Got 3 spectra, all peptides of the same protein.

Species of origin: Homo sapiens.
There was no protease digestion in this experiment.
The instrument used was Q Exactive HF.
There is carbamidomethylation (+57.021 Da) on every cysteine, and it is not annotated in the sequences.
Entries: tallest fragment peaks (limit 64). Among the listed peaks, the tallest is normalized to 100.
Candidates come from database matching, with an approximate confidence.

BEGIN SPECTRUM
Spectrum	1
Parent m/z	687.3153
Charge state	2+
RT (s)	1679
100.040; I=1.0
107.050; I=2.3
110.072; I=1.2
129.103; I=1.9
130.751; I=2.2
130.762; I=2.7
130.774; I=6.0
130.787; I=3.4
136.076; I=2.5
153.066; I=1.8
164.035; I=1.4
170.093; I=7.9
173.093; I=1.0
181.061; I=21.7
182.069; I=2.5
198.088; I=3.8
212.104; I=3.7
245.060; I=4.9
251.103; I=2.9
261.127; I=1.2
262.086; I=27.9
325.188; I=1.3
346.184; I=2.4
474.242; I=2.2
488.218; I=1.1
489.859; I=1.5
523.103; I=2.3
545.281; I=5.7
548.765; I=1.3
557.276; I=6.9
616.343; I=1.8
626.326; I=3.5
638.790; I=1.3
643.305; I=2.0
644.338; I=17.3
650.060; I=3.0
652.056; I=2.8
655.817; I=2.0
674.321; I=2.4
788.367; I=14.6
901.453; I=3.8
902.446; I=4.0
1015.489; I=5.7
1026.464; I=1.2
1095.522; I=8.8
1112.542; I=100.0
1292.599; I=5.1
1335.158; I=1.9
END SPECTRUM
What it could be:
  NM(ox)PNLNEEQRN-(amid), probability 0.99
Fragment assignments: 198.088 = b2-CH4SO; 212.104 = internal PN; 245.060 = b2-NH3; 262.086 = b2; 325.188 = internal PNL; 545.281 = y4; 674.321 = y5; 788.367 = y6; 901.453 = y7; 1015.489 = y8; 1095.522 = y9-NH3; 1112.542 = y9

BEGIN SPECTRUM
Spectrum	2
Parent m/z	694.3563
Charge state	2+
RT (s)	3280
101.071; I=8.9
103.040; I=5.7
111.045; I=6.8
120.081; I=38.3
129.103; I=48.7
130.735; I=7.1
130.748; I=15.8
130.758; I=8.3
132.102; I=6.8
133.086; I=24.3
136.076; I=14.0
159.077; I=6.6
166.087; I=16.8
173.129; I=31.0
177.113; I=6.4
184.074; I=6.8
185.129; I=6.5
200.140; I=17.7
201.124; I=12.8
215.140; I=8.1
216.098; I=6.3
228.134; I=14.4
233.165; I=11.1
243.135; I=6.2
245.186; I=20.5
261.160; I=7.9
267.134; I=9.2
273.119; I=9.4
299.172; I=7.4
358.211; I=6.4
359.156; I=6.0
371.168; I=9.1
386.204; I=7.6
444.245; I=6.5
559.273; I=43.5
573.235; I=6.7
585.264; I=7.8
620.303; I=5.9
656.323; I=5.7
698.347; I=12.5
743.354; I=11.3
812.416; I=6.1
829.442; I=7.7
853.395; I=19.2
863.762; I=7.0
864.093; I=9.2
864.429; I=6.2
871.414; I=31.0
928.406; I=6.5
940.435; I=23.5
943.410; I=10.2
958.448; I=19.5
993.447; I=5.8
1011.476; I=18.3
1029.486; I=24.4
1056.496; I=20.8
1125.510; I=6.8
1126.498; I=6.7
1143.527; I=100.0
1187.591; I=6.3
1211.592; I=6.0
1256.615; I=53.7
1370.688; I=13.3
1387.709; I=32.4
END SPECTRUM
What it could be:
  SLKDDPSQSANLL, probability 0.99
Fragment assignments: 101.071 = Q immonium; 132.102 = y1; 159.077 = internal SA; 173.129 = a2; 200.140 = internal NL-CO; 201.124 = b2; 216.098 = internal SQ; 228.134 = internal NL; 245.186 = y2; 273.119 = internal SAN; 299.172 = internal ANL; 359.156 = internal KDD; 386.204 = internal SANL; 444.245 = b4; 559.273 = b5; 585.264 = internal PSQSAN; 620.303 = b12-NH3^2; 656.323 = b6; 743.354 = b7; 812.416 = y8-NH3; 829.442 = y8; 871.414 = b8; 940.435 = b9-H2O; 958.448 = b9; 1011.476 = b10-H2O; 1029.486 = b10; 1125.510 = b11-H2O; 1126.498 = b11-NH3; 1143.527 = b11; 1187.591 = y11; 1256.615 = b12; 1387.709 = precursor

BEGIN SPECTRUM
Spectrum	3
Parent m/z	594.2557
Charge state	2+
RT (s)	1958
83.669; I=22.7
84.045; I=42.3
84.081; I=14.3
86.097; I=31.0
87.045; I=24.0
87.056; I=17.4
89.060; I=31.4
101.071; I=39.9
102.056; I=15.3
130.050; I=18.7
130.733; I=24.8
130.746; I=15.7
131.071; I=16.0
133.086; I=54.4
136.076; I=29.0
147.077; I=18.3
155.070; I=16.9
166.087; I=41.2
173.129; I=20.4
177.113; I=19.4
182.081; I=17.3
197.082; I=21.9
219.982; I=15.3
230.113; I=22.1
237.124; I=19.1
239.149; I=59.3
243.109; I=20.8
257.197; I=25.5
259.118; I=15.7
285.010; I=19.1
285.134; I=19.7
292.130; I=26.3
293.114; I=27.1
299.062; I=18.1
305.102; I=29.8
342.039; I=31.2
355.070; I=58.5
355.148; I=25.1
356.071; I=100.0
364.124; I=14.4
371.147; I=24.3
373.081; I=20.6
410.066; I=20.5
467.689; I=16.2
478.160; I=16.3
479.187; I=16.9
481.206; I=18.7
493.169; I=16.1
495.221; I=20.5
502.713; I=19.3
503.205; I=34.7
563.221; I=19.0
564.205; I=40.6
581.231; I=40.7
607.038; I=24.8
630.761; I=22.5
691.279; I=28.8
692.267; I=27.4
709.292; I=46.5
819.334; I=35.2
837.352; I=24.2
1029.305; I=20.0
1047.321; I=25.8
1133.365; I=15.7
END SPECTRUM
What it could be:
  QHDEAQQNAF, probability 0.99
Fragment assignments: 84.045 = E-H2O immonium; 87.056 = N immonium; 101.071 = a1; 102.056 = E immonium; 166.087 = y1; 237.124 = y2; 355.148 = b6^2; 364.124 = b3-NH3; 467.689 = b8-NH3^2; 493.169 = b4-NH3; 502.713 = b9-H2O^2; 503.205 = b9-NH3^2; 563.221 = b5-H2O; 564.205 = b5-NH3; 581.231 = b5; 691.279 = b6-H2O; 692.267 = b6-NH3; 709.292 = b6; 819.334 = b7-H2O; 837.352 = b7

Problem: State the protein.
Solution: Immunoglobulin G-binding protein A (spa, P38507, Staphylococcus aureus).

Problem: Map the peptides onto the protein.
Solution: QHDEAQQNAF (38-47), NMPNLNEEQRN (113-123), SLKDDPSQSANLL (186-198).

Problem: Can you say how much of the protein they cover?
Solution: Coverage 7% (34/508 residues).